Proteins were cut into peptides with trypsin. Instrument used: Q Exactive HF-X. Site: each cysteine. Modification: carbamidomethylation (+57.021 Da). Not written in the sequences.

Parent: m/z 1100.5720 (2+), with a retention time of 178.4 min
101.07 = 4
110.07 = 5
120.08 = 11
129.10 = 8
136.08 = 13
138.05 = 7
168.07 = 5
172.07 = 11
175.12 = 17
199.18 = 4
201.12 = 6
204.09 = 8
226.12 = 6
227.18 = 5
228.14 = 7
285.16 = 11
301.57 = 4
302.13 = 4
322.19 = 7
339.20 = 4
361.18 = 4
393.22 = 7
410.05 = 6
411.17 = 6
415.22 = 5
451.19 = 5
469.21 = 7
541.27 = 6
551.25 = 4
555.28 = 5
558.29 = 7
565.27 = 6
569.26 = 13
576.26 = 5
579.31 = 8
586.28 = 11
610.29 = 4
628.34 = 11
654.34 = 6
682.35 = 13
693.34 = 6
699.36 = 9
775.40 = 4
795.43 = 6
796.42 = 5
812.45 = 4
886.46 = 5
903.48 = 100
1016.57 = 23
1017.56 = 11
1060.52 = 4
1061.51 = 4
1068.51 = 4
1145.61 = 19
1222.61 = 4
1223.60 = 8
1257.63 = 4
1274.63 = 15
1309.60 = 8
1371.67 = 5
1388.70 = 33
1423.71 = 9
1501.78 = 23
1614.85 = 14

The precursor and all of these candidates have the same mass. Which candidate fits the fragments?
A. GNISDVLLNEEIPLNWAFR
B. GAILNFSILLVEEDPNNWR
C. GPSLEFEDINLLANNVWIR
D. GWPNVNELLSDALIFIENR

A, i.e. GNISDVLLNEEIPLNWAFR. Matched b and y ion counts: 17 for A, 1 for B, 1 for C and 1 for D.

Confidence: almost certain
Interpreted peaks: [(175.12, "y1"), (322.19, "y2"), (393.22, "y3"), (579.31, "y4"), (693.34, "y5"), (903.48, "y7"), (1016.57, "y8"), (1145.61, "y9"), (1274.63, "y10"), (1388.70, "y11"), (1501.78, "y12"), (1614.85, "y13"), (172.07, "b2"), (285.16, "b3"), (586.28, "b6"), (699.36, "b7"), (812.45, "b8"), (886.46, "y7-NH3"), (1257.63, "y10-NH3"), (1371.67, "y11-NH3"), (469.21, "b5-H2O"), (569.26, "b6-NH3"), (682.35, "b7-NH3"), (795.43, "b8-NH3"), (558.29, "a6"), (199.18, "LL-CO internal"), (201.12, "IS internal"), (227.18, "LL internal"), (228.14, "NI internal"), (302.13, "SDV internal"), (415.22, "ISDV internal"), (120.08, "imm F")]